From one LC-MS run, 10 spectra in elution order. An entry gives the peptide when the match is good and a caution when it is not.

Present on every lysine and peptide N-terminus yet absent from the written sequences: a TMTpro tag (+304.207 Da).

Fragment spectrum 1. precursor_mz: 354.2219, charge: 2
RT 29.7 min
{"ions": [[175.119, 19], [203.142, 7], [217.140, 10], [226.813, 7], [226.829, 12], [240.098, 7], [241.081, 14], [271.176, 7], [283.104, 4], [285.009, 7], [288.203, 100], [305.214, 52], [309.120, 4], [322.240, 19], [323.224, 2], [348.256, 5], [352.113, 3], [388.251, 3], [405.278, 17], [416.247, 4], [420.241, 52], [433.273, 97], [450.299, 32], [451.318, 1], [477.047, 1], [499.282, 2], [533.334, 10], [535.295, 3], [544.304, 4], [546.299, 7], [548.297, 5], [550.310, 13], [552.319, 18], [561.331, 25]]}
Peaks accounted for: -
Candidates: unidentified

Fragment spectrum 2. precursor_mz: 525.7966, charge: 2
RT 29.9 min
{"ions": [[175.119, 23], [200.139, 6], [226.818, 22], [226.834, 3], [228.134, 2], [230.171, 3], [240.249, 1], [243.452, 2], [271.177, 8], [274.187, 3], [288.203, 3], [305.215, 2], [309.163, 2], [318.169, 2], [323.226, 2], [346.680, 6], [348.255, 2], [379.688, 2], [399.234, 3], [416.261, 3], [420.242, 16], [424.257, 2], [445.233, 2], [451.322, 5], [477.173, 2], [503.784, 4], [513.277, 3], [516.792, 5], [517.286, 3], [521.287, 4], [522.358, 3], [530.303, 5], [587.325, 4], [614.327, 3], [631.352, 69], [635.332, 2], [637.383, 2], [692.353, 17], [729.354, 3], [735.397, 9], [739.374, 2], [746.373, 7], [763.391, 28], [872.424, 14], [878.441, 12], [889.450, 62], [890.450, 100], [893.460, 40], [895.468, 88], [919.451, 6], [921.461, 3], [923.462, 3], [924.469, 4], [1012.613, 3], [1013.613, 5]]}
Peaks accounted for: y1 175.119 | y2 288.203 | y4 416.261 | y5 530.303 | y6 631.352 | b1 420.242 | b2 521.287 | b3 635.332 | b4 692.353 | b5 763.391 | y2-17 271.177 | y4-17 399.234 | y5-17 513.277 | y6-17 614.327 | a5 735.397 | p-18(2+) 516.792 | p-17(2+) 517.286 | whole tag 305.215
Candidates:
1. DTNGALR, probability 90%
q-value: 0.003
Protein match: ATP-dependent Clp protease ATP-binding subunit ClpX (clpX, Q6MH12)

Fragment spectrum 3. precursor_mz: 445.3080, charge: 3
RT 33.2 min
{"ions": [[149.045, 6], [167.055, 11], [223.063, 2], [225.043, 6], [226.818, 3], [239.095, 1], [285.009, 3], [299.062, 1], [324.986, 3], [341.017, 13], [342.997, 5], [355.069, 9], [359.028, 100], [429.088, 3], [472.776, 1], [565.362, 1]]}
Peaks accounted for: -
Candidates: no confident match

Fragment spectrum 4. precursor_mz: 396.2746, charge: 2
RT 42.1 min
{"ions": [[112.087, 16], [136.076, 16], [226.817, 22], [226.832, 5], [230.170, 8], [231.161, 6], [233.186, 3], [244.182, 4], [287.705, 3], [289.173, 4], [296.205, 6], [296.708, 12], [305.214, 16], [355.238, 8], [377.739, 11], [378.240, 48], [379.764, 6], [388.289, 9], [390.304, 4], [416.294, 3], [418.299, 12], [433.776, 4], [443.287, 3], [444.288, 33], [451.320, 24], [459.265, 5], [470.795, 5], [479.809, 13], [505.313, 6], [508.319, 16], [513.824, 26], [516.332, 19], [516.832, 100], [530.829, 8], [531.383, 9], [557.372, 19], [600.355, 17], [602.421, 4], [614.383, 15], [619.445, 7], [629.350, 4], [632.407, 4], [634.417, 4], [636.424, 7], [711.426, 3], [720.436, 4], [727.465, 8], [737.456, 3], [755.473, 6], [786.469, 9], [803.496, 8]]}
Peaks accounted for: -
Candidates: no confident match

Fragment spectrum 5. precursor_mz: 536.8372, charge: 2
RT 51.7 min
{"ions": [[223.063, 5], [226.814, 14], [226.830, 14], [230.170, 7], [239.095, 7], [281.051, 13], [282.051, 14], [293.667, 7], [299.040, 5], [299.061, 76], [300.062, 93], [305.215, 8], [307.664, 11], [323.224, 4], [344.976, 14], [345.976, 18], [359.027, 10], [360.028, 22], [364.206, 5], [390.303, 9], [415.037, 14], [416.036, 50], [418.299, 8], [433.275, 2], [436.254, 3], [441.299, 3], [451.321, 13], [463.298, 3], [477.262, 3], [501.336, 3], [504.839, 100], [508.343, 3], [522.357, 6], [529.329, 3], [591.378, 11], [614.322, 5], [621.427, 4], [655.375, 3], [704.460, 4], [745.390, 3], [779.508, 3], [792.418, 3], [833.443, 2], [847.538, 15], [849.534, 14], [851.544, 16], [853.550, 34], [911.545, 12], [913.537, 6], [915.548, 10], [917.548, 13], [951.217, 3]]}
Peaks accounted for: -
Candidates: unknown

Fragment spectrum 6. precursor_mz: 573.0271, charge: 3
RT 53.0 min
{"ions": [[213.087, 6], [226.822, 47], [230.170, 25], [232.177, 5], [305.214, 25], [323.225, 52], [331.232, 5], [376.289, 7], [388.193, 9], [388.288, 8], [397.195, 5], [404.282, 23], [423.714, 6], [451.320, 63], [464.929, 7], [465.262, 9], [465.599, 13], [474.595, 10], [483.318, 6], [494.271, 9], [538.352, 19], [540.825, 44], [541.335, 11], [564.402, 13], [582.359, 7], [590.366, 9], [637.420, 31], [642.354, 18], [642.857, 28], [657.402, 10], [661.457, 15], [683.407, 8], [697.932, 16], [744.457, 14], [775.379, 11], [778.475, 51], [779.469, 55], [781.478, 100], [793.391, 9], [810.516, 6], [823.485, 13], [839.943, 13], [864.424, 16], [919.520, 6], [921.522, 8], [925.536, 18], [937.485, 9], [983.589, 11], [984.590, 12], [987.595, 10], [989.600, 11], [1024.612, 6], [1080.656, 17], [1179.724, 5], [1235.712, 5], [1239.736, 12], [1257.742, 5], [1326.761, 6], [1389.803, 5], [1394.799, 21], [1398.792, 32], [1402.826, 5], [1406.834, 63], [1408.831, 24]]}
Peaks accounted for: y1 451.320 | y2 538.352 | y3 637.420 | b3(2+) 483.318 | b4 1080.656 | b5 1179.724 | b5(2+) 590.366 | whole tag 305.214
Candidates:
1. LDKDVSK, probability 45%
2. something unlisted, probability 55%

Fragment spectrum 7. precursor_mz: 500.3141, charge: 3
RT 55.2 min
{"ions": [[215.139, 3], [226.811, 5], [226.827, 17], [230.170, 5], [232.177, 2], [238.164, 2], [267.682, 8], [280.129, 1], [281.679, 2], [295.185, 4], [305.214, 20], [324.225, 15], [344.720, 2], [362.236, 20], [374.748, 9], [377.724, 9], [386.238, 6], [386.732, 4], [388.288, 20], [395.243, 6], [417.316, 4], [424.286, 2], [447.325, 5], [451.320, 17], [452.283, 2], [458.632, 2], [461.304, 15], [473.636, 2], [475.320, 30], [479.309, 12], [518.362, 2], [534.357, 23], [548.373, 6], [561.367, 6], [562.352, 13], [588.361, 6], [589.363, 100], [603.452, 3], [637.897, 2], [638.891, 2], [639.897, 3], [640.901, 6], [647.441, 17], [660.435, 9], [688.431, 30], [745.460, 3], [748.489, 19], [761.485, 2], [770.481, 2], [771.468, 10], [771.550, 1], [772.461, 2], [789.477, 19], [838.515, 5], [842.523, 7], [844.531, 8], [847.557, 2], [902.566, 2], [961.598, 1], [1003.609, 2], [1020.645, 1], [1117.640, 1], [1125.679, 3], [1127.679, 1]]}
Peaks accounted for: y1 451.320 | b1 362.236 | b2 475.320 | b3 562.352 | a2 447.325 | a3 534.357 | whole tag 305.214
Candidates:
1. GISRRSSK, probability 60%
2. something unlisted, probability 40%

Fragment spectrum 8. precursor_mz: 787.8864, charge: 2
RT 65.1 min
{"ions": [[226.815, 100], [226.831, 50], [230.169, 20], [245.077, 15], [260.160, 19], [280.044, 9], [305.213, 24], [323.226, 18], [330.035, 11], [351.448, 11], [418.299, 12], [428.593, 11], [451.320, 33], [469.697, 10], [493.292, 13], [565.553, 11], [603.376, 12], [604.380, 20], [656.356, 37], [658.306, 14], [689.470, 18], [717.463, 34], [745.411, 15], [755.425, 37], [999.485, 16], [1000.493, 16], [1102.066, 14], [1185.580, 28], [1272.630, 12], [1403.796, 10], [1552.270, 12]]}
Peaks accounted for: -
Candidates: not identified

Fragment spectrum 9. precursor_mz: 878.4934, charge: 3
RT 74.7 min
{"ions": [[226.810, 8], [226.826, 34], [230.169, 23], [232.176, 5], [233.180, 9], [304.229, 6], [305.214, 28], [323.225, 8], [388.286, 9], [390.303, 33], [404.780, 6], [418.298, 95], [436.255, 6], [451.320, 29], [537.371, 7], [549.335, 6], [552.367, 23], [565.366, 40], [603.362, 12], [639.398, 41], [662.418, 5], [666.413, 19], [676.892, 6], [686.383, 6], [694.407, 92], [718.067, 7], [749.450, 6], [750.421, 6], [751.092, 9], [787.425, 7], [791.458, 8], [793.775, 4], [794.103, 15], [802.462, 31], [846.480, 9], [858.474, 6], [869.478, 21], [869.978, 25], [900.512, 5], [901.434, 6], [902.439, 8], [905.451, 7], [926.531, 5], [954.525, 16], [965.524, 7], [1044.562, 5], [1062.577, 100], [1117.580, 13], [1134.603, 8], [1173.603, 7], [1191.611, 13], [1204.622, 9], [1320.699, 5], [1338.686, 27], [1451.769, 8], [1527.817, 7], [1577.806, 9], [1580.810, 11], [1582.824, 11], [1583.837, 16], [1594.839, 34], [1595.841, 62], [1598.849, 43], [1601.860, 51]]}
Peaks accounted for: -
Candidates: not identified

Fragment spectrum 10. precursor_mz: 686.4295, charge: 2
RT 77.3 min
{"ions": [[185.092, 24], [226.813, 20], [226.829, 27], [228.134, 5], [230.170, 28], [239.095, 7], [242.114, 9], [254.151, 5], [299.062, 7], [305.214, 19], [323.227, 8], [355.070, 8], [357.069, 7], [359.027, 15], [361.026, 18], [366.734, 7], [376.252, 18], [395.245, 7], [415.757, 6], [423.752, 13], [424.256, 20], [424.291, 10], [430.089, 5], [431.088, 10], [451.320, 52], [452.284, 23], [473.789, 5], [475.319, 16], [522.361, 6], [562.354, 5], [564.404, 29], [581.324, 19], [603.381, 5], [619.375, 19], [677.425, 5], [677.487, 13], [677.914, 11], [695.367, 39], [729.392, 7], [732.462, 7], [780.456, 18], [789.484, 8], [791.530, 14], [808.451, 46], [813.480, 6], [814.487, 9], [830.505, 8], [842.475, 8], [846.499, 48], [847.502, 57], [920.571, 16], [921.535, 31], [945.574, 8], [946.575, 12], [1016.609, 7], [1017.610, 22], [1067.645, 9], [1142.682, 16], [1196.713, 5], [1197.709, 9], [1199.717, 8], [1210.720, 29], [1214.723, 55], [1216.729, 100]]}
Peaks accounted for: y1 451.320 | y2 522.361 | y5 791.530 | y6 920.571 | b1 452.284 | b2 581.324 | b6 921.535 | a1 424.291 | p-18(2+) 677.425 | p-17(2+) 677.914 | whole tag 305.214
Candidates:
1. FEVGLAK, probability 45%
2. something unlisted, probability 55%

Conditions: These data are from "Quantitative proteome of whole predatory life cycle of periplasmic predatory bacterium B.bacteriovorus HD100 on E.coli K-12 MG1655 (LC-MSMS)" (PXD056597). organism=Bdellovibrio bacteriovorus HD100. Conditions of this sample: strain: HD100 and K-12 MG1655; material: cell pellet; genotype: wild type; medium: Ca/HEPES buffer. Cleavage enzyme: trypsin. Spectra from Orbitrap Fusion Lumos.